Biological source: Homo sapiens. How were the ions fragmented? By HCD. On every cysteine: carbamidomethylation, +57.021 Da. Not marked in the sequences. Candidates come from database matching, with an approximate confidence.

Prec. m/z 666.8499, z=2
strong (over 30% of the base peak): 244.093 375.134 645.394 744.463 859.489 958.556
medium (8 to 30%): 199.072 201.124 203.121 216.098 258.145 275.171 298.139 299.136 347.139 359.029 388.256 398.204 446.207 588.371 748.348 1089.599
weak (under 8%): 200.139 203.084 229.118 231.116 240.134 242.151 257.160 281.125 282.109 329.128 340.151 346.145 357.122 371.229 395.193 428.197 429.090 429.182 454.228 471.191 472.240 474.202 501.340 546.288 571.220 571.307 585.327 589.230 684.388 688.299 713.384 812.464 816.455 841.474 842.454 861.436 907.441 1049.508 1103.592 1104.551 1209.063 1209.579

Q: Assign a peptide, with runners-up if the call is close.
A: N[Deamidated]GAMVDVGSLLQK (99%)

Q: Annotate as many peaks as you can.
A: y8 859.489 | y9 958.556 | b3 244.093 | y6 645.394 | y7 744.463 | b4 375.134 | y10 1089.599 | y3 388.256 | y2-17 258.145 | y2 275.171 | internal-SL 201.124 | a4 347.139 | a3 216.098 | internal-MV-28 203.121 | a5 446.207 | y5 588.371 | y2-18 257.160 | b6 589.230 | internal-AM 203.084 | b5 474.202 | internal-LQ 242.151 | internal-MVD 346.145 | y4 501.340 | y3-17 371.229 | internal-MV 231.116 | b7 688.299 | b4-18 357.122 | y8-18 841.474 | b6-18 571.220

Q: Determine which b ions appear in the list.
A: b3, b4, b5, b6 and b7.

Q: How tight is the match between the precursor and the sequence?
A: Theory gives m/z 666.8450; the error is then +7.3 ppm.

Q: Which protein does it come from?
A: Cell division cycle and apoptosis regulator protein 1 (CCAR1, Q8IX12), residues 1028 to 1040.